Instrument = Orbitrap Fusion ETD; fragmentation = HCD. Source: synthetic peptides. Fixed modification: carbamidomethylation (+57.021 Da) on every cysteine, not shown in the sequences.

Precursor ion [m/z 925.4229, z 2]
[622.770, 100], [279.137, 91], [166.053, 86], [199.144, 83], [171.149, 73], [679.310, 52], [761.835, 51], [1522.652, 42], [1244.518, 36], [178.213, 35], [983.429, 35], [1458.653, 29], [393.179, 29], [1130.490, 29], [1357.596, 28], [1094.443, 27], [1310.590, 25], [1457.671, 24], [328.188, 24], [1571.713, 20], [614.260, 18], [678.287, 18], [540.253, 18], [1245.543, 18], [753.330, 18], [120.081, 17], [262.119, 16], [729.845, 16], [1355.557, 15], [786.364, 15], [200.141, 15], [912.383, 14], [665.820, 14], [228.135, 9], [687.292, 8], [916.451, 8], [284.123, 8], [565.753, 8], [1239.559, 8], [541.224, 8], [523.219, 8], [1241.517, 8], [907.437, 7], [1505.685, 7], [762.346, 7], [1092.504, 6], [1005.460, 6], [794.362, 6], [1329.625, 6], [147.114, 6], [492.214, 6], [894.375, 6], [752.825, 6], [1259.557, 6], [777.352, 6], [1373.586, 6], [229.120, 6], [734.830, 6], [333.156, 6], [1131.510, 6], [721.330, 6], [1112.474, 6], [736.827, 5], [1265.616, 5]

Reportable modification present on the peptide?
Yes. Modification entry: oxidation on M16.

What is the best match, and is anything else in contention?
VVEPGEQEHSFAFNIM(ox)
Confidence: 0.99

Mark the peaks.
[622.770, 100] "?", [279.137, 91] "y2+", [166.053, 86] "y1+", [199.144, 83] "b2+", [171.149, 73] "a2+", [679.310, 52] "?", [761.835, 51] "y13++", [1522.652, 42] "y13+", [1244.518, 36] "?", [178.213, 35] "?", [983.429, 35] "?", [1458.653, 29] "y13-CH4SO+", [393.179, 29] "y3+", [1130.490, 29] "?", [1357.596, 28] "?", [1094.443, 27] "y9-NH3+", [1310.590, 25] "b12+", [1457.671, 24] "b13+", [328.188, 24] "b3+", [1571.713, 20] "b14+", [614.260, 18] "?", [678.287, 18] "internal-PGEQEH", [540.253, 18] "y4+", [1245.543, 18] "?", [753.330, 18] "y13-NH3++", [120.081, 17] "immonium F", [262.119, 16] "internal-FN", [729.845, 16] "y13-CH4SO++", [1355.557, 15] "?", [786.364, 15] "b14++", [200.141, 15] "internal-NI-CO", [912.383, 14] "?", [665.820, 14] "?", [228.135, 9] "internal-NI", [687.292, 8] "?", [916.451, 8] "?", [284.123, 8] "internal-EPG", [565.753, 8] "?", [1239.559, 8] "b11+", [541.224, 8] "internal-PGEQE", [523.219, 8] "y4-NH3+", [1241.517, 8] "?", [907.437, 7] "?", [1505.685, 7] "?", [762.346, 7] "y13++ isotope", [1092.504, 6] "b10+", [1005.460, 6] "b9+", [794.362, 6] "?", [1329.625, 6] "?", [147.114, 6] "?", [492.214, 6] "?", [894.375, 6] "?", [752.825, 6] "y13-H2O++", [1259.557, 6] "?", [777.352, 6] "b14-H2O++", [1373.586, 6] "?", [229.120, 6] "internal-VE", [734.830, 6] "?", [333.156, 6] "internal-AFN", [1131.510, 6] "?", [721.330, 6] "?", [1112.474, 6] "?", [736.827, 5] "?", [1265.616, 5] "?"

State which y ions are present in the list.
y1, y2, y3, y4 and y13.

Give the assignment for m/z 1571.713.
What appears at m/z 1571.713 is b14+, namely the first 14 residues (VVEPGEQEHSFAFN), charge 1+.

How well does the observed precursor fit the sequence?
-2.2 ppm, based on a calculated m/z of 925.4249.